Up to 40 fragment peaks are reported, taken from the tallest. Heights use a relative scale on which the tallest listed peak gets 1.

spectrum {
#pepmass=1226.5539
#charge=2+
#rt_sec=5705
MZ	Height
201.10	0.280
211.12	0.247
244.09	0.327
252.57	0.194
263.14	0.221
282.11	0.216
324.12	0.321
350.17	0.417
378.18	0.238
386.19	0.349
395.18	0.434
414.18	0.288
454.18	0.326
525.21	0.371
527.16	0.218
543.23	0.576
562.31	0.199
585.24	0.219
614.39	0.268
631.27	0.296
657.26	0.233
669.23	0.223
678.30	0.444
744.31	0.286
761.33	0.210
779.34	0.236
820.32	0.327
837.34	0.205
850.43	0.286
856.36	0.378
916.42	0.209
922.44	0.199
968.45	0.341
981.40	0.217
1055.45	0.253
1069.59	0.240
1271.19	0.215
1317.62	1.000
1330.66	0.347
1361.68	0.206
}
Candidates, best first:
1) ENPMANYTTLPSSIMDHSISPF (90%)
Modifications: none
Elemental formula: C107H162N26O36S2
Monoisotopic mass: 2451.1086 Da
Mass error: -6.3 ppm
Backbone bonds with an ion: 7 of 21
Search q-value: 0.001
Peptide ends: one end was not made by the enzyme
Residues the ladder does not order: E1-N2, P3-A5, T8-L10, P11-I19, P21-F22
Peak labels: 1317.62 = y12, 543.23 = b5, 350.17 = y3, 525.21 = b5-H2O, 244.09 = b2, 820.32 = b7, 454.18 = b4-H2O, 324.12 = b3-NH3, 631.27 = PSSIMD internal, 414.18 = NPMA internal, 657.26 = b6, 263.14 = y2

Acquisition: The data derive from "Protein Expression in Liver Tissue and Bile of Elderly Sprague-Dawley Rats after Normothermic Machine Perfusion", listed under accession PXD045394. Biological source: Rattus norvegicus. The sample: strain: Sprague-Dawley; material: liver tissue. The sample was digested using trypsin. Measurements were performed with impact II as the instrument.